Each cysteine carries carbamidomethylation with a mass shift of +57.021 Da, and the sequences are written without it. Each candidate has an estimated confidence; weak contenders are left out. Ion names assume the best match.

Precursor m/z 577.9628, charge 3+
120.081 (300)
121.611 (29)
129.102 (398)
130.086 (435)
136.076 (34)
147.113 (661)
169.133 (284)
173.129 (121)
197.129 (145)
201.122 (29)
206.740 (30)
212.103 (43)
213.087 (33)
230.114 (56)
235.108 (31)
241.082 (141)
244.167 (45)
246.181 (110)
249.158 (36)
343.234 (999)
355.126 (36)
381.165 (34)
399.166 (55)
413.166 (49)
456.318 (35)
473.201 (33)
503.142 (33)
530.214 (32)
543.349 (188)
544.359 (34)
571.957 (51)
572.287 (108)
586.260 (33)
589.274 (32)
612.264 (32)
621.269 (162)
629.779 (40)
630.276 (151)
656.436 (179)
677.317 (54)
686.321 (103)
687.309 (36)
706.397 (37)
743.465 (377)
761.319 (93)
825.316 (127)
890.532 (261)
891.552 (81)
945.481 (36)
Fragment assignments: {"y1+ +K": 147.113, "y2+ +V": 246.181, "y3+ +P": 343.234, "y4+ +I": 456.318, "y5+ +S": 543.349, "y6+ +I": 656.436, "y7+ +S": 743.465, "y8+ +F": 890.532, "y1-H2O+": 129.102, "y1-NH3+": 130.086, "b2-NH3+": 241.082, "b3-H2O+": 355.126, "b4-NH3+": 503.142, "b7-NH3+": 825.316, "b7-NH3++": 413.166, "b9-NH3++": 530.214, "b10-H2O++": 586.260, "b11-H2O++": 629.779, "b11-NH3++": 630.276, "b12-H2O++": 686.321, "a2+": 230.114, "precursor-H2O+++": 571.957, "precursor-NH3+++": 572.287, "int. PV-CO": 169.133, "int. SI-CO": 173.129, "int. PV": 197.129, "int. SI": 201.122, "int. FS": 235.108, "F immonium": 120.081}
Proposed sequence: QEDM[Oxidation]KGHFSISIPVK (confident, 99%)
PTMs: oxidation on M4
Chemical formula: C76H122N20O24S
Theoretical neutral mass: 1730.8662 Da
Precursor mass error: +0.2 ppm
Matched intensity: 85%
Bonds covered: 8 of 14
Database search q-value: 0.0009
From protein: Alpha-2-macroglobulin (A2M, P01023)
Residues: 517-531
Observed mass: 1730.867 Da
Order taken from the database: Q1-H7

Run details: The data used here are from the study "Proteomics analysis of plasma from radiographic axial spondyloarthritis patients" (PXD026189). The sample was obtained from Homo sapiens. The protein sample was treated with trypsin for digestion. Instrument | Q Exactive HF.